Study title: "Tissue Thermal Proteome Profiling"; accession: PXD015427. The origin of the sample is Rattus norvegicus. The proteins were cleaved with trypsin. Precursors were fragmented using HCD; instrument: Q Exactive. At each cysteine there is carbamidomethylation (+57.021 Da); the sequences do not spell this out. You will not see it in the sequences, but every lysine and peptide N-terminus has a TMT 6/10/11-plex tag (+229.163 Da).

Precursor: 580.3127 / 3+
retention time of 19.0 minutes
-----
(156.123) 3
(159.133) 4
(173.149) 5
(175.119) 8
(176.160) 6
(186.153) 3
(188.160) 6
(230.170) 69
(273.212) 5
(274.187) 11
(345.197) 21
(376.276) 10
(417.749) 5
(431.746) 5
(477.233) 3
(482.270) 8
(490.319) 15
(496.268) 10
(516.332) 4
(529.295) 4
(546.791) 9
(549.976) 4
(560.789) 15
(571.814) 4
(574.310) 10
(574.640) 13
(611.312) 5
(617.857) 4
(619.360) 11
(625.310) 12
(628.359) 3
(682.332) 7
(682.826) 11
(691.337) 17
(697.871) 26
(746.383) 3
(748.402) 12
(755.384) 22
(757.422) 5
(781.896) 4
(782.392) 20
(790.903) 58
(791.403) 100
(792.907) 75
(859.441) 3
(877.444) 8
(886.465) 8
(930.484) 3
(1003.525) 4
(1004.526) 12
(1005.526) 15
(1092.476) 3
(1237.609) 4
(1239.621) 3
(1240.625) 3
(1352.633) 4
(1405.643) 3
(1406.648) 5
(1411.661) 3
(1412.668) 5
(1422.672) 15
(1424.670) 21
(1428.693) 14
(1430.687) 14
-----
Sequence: DCKEEENK
Confidence: confident
Modified residues: only the fixed ones; Calculated monoisotopic mass: 1737.9176 Da; Error: -0.8 ppm; Backbone bonds with an ion: 7 of 7; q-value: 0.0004; From protein: Hepatoma-derived growth factor-related protein 3 (Hdgfl3, Q923W4); Organism: Rattus norvegicus; Observed mass: 1737.916 Da
Ion assignments: 230.170: tag ion, 345.197: b1, 376.276: y1, 431.746: b3^2+, 477.233: a2, 490.319: y2, 496.268: b4^2+, 560.789: b5^2+, 574.310: parent-H2O^3+, 574.640: parent-NH3^3+, 617.857: y6^2+, 619.360: y3, 625.310: b6^2+, 682.332: b7^2+, 697.871: y7^2+, 748.402: y4, 859.441: y5-H2O, 877.444: y5